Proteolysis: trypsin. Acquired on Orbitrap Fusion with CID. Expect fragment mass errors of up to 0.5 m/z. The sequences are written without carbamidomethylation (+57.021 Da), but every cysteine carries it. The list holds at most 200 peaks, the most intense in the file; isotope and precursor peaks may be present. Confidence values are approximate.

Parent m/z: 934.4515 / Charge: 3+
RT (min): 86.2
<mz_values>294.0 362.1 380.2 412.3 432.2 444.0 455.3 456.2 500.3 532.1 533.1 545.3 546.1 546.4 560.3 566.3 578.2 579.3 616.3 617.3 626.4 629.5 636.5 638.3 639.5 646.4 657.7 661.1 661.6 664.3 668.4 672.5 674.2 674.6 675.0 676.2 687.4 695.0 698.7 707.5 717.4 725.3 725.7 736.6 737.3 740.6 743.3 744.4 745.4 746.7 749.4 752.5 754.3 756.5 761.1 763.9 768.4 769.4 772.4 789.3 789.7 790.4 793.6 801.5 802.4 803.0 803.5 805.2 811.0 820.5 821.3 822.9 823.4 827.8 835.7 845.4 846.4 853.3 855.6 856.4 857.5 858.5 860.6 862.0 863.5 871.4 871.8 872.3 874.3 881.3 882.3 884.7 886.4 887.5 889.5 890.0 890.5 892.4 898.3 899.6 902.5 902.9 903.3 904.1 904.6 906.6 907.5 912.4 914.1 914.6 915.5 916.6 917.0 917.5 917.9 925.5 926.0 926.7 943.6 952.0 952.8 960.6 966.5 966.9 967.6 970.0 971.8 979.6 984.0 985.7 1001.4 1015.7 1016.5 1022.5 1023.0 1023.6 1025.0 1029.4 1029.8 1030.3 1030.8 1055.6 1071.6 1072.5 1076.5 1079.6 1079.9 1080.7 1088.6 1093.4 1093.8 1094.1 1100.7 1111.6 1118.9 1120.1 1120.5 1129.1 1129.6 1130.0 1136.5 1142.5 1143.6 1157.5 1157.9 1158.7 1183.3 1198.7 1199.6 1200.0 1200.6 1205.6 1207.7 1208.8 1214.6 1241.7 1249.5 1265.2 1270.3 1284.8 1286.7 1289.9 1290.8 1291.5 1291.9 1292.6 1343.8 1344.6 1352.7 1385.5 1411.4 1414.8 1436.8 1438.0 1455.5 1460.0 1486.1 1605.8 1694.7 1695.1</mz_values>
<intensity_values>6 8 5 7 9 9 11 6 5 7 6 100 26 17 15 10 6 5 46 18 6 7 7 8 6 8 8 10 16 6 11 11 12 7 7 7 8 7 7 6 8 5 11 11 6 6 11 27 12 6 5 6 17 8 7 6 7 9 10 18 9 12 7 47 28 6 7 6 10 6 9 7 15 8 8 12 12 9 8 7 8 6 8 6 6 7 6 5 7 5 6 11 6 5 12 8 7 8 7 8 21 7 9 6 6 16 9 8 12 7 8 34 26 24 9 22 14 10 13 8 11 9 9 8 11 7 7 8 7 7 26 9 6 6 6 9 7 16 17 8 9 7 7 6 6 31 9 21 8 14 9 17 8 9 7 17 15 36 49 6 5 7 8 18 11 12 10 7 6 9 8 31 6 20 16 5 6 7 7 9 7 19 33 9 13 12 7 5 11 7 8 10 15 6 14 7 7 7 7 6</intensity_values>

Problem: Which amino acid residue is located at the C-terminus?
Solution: Arginine (R)

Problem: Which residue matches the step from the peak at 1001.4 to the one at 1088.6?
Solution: Difference 87.2, in line with serine (S) (residue mass 87.0).

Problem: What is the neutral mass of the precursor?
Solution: With 1.00728 as the proton mass, (m/z − 1.00728) × 3 = 2800.333 Da.

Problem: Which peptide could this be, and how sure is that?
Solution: FKQPEAASAASEGLAGEGADLGGAAPSWR, confident

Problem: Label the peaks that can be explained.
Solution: y4 = 545.3 | y4 iso1 = 546.1 | y5 = 616.3 | y5 iso1 = 617.3 | y14 2+ = 672.5 | y6 = 687.4 | y7 = 744.4 | y7 iso1 = 745.4 | b7-H2O = 754.3 | b7 = 772.4 | y8 = 801.5 | y8 iso1 = 802.4 | y18 2+ = 857.5 | b9-H2O = 912.4 | y9 = 914.6 | b10 = 1001.4 | y22 2+ = 1015.7 | y10 or b22 2+ = 1029.4 | b11 = 1088.6 | b24 2+ = 1093.4 | y11 = 1100.7 | b25 2+ = 1129.1 | y12 = 1157.5 | y13 = 1286.7 | y15 = 1414.8

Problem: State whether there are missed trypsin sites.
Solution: missed=1; after K2.

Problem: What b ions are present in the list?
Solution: b7, b10, b11, b24 and b25.

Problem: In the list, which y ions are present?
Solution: y4, y5, y6, y7, y8, y9, y11, y12, y13, y14, y15, y18 and y22.